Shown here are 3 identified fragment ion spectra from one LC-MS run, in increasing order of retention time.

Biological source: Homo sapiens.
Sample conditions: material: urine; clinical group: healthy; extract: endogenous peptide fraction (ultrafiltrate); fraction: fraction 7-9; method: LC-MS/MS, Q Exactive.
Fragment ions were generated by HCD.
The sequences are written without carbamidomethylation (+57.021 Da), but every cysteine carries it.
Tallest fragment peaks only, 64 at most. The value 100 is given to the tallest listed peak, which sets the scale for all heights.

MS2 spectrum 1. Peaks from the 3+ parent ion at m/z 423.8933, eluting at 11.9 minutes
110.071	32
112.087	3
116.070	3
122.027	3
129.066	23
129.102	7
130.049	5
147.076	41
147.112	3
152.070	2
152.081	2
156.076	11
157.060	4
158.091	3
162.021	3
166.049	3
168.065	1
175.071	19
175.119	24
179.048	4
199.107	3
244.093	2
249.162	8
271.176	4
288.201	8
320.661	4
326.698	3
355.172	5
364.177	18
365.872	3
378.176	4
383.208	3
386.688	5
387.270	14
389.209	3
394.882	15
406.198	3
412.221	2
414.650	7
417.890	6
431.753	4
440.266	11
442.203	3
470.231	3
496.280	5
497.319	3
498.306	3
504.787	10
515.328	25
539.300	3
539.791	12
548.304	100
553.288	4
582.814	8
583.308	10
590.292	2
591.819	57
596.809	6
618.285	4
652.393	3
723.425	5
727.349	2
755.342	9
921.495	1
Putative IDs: {"SSSERAHQVLR": 0.99}
PTMs: none
Calculated monoisotopic mass: 1268.6585 Da
Precursor mass error: -0.4 ppm
Matched intensity: 75%
Protein match: Vitamin K-dependent protein C (PROC, P04070)
What each peak is: y1 at 175.119, y2 at 288.201, y3 at 387.270, y4 at 515.328, y5 at 652.393, y5 2+ at 326.698, y6 at 723.425, y7 2+ at 440.266, y8 2+ at 504.787, y9 2+ at 548.304, y9 3+ at 365.872, y10 2+ at 591.819, y10 3+ at 394.882, b2 at 175.071, b6 at 618.285, b7 at 755.342, b7 2+ at 378.176, b8 2+ at 442.203, y1-NH3 at 158.091, y2-NH3 at 271.176, y4-H2O at 497.319, y4-NH3 at 498.306, y7-NH3 2+ at 431.753, y9-H2O 2+ at 539.300, y9-NH3 2+ at 539.791, y10-H2O 2+ at 582.814, y10-NH3 2+ at 583.308, b2-H2O at 157.060, b3-H2O at 244.093, a2 at 147.076, a6 at 590.292, a7 at 727.349, precursor-H2O 3+ at 417.890, imm. H at 110.071, imm. R-NH3 at 112.087

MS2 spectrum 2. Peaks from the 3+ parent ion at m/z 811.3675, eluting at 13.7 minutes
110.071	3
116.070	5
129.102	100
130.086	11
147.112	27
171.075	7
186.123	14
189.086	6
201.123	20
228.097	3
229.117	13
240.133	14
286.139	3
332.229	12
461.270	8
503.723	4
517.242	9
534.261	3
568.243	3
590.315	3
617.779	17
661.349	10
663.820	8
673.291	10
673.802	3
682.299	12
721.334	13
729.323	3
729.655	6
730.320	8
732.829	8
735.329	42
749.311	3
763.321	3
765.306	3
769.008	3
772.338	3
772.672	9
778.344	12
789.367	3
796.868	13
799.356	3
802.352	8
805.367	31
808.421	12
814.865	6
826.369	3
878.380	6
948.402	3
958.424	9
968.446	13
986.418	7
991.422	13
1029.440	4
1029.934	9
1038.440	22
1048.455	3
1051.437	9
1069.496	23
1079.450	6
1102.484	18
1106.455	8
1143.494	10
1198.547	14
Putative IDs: {"VEKCCKADDKETCFAEEGKK": 0.99}
PTMs: only the fixed ones
Calculated monoisotopic mass: 2431.0818 Da
Precursor mass error: -0.5 ppm
Matched intensity: 78%
Protein match: Albumin (ALB, P02768)
What each peak is: y1 at 147.112, y3 at 332.229, y4 at 461.270, y5 at 590.315, y6 at 661.349, y7 at 808.421, y8 at 968.446, y9 at 1069.496, y10 at 1198.547, y11 2+ at 663.820, y12 2+ at 721.334, y16 2+ at 958.424, y17 2+ at 1038.440, y18 2+ at 1102.484, y18 3+ at 735.329, y19 3+ at 778.344, b2 at 229.117, b4 at 517.242, b6 at 805.367, b8 at 991.422, b9 at 1106.455, b10 2+ at 617.779, b11 2+ at 682.299, b12 2+ at 732.829, b16 2+ at 986.418, b18 2+ at 1079.450, b19 2+ at 1143.494, y1-H2O at 129.102, y1-NH3 at 130.086, y17-H2O 2+ at 1029.440, y17-NH3 2+ at 1029.934, b11-H2O 2+ at 673.291, a2 at 201.123, int. GK at 186.123

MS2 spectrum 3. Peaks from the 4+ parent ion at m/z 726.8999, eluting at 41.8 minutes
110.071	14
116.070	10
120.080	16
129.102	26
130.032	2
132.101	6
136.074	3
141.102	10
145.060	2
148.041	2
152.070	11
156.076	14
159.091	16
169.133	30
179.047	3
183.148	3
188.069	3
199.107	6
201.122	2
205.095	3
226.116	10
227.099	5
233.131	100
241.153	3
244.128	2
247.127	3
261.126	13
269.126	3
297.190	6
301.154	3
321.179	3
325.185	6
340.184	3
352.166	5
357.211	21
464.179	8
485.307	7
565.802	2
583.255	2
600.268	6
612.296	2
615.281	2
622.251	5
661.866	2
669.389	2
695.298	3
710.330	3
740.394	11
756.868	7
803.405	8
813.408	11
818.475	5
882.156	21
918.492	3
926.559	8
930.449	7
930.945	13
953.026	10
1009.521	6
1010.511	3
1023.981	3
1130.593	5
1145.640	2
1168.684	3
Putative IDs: {"M[+15.9949]IPGGLSEAKPATPEIQEIVDKVKPQL": 0.90}
PTMs: oxidation on M1
Calculated monoisotopic mass: 2903.5678 Da
Precursor mass error: +0.9 ppm
Matched intensity: 39%
Protein match: Cystatin-A (CSTA, P01040)
What each peak is: y1 at 132.101, y3 at 357.211, y4 at 485.307, y8 at 926.559, y10 at 1168.684, y14 2+ at 818.475, y17 2+ at 953.026, y25 3+ at 882.156, y25 4+ at 661.866, b2 at 261.126, y3-NH3 at 340.184, a2 at 233.131, int. AKP at 297.190, int. IPGG at 325.185